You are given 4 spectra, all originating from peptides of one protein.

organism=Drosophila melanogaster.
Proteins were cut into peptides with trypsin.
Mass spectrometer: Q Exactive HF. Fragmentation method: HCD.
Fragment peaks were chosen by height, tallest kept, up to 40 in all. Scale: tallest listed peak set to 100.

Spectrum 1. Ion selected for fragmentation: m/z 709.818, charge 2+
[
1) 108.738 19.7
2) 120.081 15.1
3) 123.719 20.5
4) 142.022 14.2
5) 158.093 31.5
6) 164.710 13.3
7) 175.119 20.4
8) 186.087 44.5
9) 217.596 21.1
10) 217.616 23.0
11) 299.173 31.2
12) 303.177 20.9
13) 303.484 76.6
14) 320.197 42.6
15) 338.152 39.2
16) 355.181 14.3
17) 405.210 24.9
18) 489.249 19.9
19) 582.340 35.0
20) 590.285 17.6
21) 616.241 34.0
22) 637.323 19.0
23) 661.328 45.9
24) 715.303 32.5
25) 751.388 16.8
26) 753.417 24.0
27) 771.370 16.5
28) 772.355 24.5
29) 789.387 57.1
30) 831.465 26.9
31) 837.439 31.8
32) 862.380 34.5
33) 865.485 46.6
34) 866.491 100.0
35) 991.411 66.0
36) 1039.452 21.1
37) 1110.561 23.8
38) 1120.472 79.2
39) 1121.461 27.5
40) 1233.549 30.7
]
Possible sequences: {"NALEEFVYDM(diox)R": 0.90}
Assignments: [(120.081, "imm F"), (158.093, "a2"), (175.119, "y1"), (186.087, "b2"), (299.173, "b3"), (338.152, "y2"), (616.241, "y4"), (715.303, "y5"), (862.380, "y6"), (991.411, "y7"), (1120.472, "y8"), (1233.549, "y9")]

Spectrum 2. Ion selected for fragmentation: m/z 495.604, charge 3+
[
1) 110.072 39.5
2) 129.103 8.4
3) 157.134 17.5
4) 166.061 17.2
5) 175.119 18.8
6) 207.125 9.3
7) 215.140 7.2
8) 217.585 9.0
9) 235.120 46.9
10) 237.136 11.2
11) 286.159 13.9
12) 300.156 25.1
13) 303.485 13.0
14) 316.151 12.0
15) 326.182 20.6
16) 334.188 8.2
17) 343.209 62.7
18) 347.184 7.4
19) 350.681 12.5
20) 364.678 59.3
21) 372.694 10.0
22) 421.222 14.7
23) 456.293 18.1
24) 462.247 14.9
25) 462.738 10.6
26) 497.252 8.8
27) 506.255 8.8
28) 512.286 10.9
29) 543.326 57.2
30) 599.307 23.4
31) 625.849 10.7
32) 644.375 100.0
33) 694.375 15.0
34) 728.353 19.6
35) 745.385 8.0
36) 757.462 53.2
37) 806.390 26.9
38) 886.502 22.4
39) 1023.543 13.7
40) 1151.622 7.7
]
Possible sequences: {"PHVQHELTSIPAR": 0.99}
Assignments: [(110.072, "imm H"), (175.119, "y1"), (207.125, "a2"), (215.140, "internal-LT"), (235.120, "b2"), (237.136, "internal-HV"), (300.156, "b5(2+)"), (326.182, "y3-NH3"), (334.188, "b3"), (343.209, "y3"), (364.678, "b6(2+)"), (421.222, "b7(2+)"), (456.293, "y4"), (462.247, "b4"), (462.738, "b8-H2O(2+)"), (506.255, "b9-H2O(2+)"), (512.286, "y9(2+)"), (543.326, "y5"), (599.307, "b5"), (625.849, "y11(2+)"), (644.375, "y6"), (694.375, "y12(2+)"), (728.353, "b6"), (757.462, "y7"), (886.502, "y8"), (1151.622, "y10")]

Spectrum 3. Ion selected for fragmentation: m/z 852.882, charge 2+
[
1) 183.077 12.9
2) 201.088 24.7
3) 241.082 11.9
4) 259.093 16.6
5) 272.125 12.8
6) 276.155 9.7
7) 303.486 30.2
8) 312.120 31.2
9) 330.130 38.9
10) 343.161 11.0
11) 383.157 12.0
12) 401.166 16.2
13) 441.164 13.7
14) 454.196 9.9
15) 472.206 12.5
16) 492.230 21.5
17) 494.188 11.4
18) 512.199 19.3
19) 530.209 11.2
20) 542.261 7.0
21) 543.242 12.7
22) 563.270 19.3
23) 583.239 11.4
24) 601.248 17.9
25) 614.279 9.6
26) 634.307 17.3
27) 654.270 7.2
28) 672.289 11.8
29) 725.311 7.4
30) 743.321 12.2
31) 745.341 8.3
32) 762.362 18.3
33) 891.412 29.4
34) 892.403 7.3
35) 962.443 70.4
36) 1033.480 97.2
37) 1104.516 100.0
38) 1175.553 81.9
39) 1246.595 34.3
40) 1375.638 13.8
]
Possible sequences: {"EAEEAAAAAEQAASEEK": 0.99}
Assignments: [(183.077, "b2-H2O"), (201.088, "b2"), (241.082, "internal-EE-H2O"), (259.093, "internal-EE"), (272.125, "internal-EAA"), (276.155, "y2"), (312.120, "b3-H2O"), (330.130, "b3"), (343.161, "internal-EAAA"), (401.166, "internal-AEEA"), (441.164, "b4-H2O"), (492.230, "y4"), (512.199, "b5-H2O"), (530.209, "b5"), (563.270, "y5"), (583.239, "b6-H2O"), (601.248, "b6"), (634.307, "y6"), (654.270, "b7-H2O"), (672.289, "b7"), (725.311, "b8-H2O"), (743.321, "b8"), (745.341, "y7-NH3"), (762.362, "y7"), (891.412, "y8"), (962.443, "y9"), (1033.480, "y10"), (1104.516, "y11"), (1175.553, "y12"), (1246.595, "y13"), (1375.638, "y14")]

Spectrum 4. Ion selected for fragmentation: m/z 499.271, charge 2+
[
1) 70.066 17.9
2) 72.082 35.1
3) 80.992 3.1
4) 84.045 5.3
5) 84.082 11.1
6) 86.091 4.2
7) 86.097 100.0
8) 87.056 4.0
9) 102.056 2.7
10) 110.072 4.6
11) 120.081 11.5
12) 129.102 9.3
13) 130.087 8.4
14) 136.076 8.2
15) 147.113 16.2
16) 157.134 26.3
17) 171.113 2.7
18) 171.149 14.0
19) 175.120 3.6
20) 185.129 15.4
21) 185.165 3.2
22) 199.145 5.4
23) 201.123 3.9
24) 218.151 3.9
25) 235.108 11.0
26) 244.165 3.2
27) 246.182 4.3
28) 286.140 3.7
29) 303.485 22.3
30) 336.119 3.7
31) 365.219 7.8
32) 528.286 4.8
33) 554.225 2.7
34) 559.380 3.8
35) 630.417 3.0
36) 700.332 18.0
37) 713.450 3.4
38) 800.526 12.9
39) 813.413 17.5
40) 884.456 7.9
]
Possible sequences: {"LALGDYFAK": 0.99}
Assignments: [(84.082, "imm K-NH3"), (86.097, "imm L/I"), (120.081, "imm F"), (129.102, "y1-H2O"), (130.087, "y1-NH3"), (136.076, "imm Y"), (147.113, "y1"), (157.134, "a2"), (171.113, "internal-LG"), (185.129, "b2"), (201.123, "y2-NH3"), (218.151, "y2"), (286.140, "internal-LGD"), (336.119, "internal-GDY"), (365.219, "y3"), (528.286, "y4"), (700.332, "y6"), (813.413, "y7"), (884.456, "y8")]

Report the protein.
Hsc70Cb, isoform G (Hsp110, M9MSL3).

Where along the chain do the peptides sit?
PHVQHELTSIPAR (78-90), LALGDYFAK (235-243), EAEEAAAAAEQAASEEK (497-513), NALEEFVYDMR (615-625).

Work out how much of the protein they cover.
50 of 836 amino acid residues (6%).